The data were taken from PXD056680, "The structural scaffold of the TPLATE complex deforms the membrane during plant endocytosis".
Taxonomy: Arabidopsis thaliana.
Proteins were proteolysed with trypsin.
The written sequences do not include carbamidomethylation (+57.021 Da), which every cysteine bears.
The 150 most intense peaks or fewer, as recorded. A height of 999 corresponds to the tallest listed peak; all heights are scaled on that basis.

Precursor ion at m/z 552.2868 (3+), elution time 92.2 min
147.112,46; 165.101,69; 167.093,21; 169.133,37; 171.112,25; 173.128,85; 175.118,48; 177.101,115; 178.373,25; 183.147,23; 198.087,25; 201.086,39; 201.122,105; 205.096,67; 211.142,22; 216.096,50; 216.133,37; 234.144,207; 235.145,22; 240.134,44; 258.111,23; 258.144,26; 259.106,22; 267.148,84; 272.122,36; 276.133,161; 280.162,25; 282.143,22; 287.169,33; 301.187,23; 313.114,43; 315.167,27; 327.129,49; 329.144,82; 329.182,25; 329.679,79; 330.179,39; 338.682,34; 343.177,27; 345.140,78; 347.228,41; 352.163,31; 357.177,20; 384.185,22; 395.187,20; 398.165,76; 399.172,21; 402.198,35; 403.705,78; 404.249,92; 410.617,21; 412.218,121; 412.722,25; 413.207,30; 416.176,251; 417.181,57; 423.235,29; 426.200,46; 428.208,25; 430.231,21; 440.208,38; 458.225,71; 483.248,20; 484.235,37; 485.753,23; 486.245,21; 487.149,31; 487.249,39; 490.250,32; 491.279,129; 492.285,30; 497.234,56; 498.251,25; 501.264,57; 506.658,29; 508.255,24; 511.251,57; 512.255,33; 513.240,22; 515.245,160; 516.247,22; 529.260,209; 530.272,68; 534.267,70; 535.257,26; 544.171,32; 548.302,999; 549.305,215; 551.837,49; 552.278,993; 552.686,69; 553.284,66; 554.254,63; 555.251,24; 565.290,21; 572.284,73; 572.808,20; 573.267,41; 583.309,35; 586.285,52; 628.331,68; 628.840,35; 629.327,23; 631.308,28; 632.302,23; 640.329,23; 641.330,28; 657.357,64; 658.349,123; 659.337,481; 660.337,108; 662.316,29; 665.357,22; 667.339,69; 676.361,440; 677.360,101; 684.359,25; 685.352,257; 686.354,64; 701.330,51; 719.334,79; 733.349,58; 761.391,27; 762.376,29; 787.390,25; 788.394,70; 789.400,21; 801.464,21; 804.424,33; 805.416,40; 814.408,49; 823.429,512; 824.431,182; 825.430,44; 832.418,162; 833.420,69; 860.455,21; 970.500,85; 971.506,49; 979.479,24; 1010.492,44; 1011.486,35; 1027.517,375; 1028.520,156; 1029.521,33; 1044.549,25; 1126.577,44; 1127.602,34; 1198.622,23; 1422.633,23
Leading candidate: ISGAEAVGFFQGSGLSK
Probability correct: 0.99
PTMs: none
Calculated monoisotopic mass: 1653.8362 Da
Mass error: +1.4 ppm
Explained intensity: 64%
Bond coverage: 15 of 16
Observed mass: 1653.839 Da
Order taken from the database: I1-S2
Labelled peaks: 147.112 [y1]; 171.112 [AV internal]; 173.128 [a2]; 177.101 [GF-CO internal]; 198.087 [SGA-H2O internal]; 201.086 [AE internal]; 201.122 [b2]; 205.096 [GF internal]; 216.096 [SGA internal]; 216.133 [y2-H2O]; 234.144 [y2]; 235.145 [y2 isotope]; 240.134 [b3-H2O]; 258.144 [b3]; 272.122 [AEA internal]; 276.133 [FQ internal]; 301.187 [a4]; 315.167 [GSGL internal]; 329.144 [GAEA internal]; 329.182 [b4]; 329.679 [y7-H2O++]; 330.179 [y7-H2O++ isotope]; 338.682 [y7++]; 345.140 [SGAE internal]; 347.228 [y3]; 352.163 [GFF internal]; 357.177 [EAVG internal]; 403.705 [y8-NH3++]; 404.249 [y4]; 412.218 [y8++]; 412.722 [y8++ isotope]; 430.231 [a5]; 440.208 [b5-H2O]; 458.225 [b5]; 485.753 [y9++]; 491.279 [y5]; 492.285 [y5 isotope]; 501.264 [a6]; 511.251 [b6-H2O]; 512.255 [b6-H2O isotope]; 529.260 [b6]; 548.302 [y6]; 549.305 [y6 isotope]; 628.331 [b7]; 657.357 [a8]; 658.349 [y7-H2O]; 659.337 [y7-NH3]; 660.337 [y7-NH3 isotope]; 667.339 [b8-H2O]; 676.361 [y7]; 677.360 [y7 isotope]; 685.352 [b8]; 686.354 [b8 isotope]; 762.376 [y16-H2O++]; 804.424 [a9]; 805.416 [y8-H2O]; 814.408 [b9-H2O]; 823.429 [y8]; 824.431 [y8 isotope]; 825.430 [y8 2nd isotope]; 832.418 [b9]; 833.420 [b9 isotope]; 970.500 [y9]; 971.506 [y9 isotope]; 979.479 [b10]; 1010.492 [y10-NH3]; 1011.486 [y10-NH3 isotope]; 1027.517 [y10]; 1028.520 [y10 isotope]; 1029.521 [y10 2nd isotope]; 1126.577 [y11]